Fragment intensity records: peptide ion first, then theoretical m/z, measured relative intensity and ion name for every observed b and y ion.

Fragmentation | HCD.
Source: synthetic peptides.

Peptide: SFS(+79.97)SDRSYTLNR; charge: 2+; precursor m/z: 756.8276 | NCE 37
175.119 999 y1
289.162 120 y2
402.246 170 y3
455.249 999 y7^2
503.294 210 y4
556.278 120 y9^2
666.357 230 y5
753.389 699 y6

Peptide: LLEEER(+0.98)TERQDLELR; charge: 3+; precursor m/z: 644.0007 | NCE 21
227.175 360 b2
288.203 30 y2
356.218 60 b3
465.262 30 y7^2
485.261 20 b4
529.783 30 y8^2
530.330 20 y4
579.293 30 b9^2
580.307 60 y9^2
614.303 20 b5
643.323 40 b10^2
645.357 20 y5
658.849 60 y10^2
700.836 30 b11^2
723.371 90 y11^2
773.415 20 y6
787.892 220 y12^2
821.900 20 b13^2
852.413 999 y13^2
908.955 120 y14^2

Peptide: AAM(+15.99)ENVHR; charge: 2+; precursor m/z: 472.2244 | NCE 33
143.081 280 b2
175.119 539 y1
290.117 90 b3
312.178 390 y2
401.187 310 y6^2
411.246 190 y3
436.706 260 y7^2
525.289 639 y4
654.332 999 y5
801.367 250 y6

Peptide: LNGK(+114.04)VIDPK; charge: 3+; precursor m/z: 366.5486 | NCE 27
147.113 150 y1
228.134 80 b2
244.166 999 y2
264.150 10 b4^2
285.156 20 b3
359.193 50 y3
407.245 20 y6^2
435.756 10 y7^2
472.277 90 y4
527.294 30 b4
571.345 110 y5
626.362 50 b5

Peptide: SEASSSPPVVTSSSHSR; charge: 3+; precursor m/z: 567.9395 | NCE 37
175.119 40 y1
217.082 579 b2
262.151 20 y2
287.141 10 y5^2
288.119 110 b3
330.657 10 y6^2
375.151 20 b4
399.210 30 y3
430.715 30 y8^2
486.242 40 y4
528.775 200 y10^2
549.215 10 b6
573.274 90 y5
577.302 999 y11^2
620.818 20 y12^2
660.306 170 y6
761.354 410 y7
860.422 340 y8
959.490 110 y9
1056.543 410 y10
1153.596 130 y11

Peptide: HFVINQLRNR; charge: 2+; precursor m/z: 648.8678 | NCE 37
175.119 310 y1
285.135 999 b2
289.162 90 y2
384.203 310 b3
497.287 80 b4
506.804 100 y8^2
558.347 30 y4
580.338 190 y9^2
739.389 50 b6
800.449 90 y6
852.473 40 b7
913.533 120 y7
1008.574 40 b8
1012.601 190 y8
1122.617 70 b9
1159.669 110 y9

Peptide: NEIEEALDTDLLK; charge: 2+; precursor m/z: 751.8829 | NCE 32
147.113 330 y1
244.093 999 b2
260.197 150 y2
357.177 420 b3
373.281 140 y3
486.219 60 b4
488.308 90 y4
589.356 260 y5
704.383 290 y6
817.467 370 y7
888.504 420 y8
1017.546 440 y9
1146.589 759 y10
1259.673 370 y11

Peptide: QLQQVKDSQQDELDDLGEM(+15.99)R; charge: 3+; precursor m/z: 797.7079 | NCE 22
242.150 214 b2
322.154 143 y2
370.208 143 b3
451.197 143 y3
482.724 71 y8^2
508.218 785 y4
592.307 143 b10^2
597.336 214 b5
621.302 285 y5
649.820 214 b11^2
668.788 143 y11^2
714.342 428 b12^2
736.329 357 y6
770.884 285 b13^2
828.397 214 b14^2
851.356 999 y7
885.911 214 b15^2
897.894 357 y15^2
942.453 214 b16^2
947.428 143 y16^2
964.440 428 y8
1011.458 214 y17^2
1075.487 428 y18^2
1093.483 214 y9
1208.510 214 y10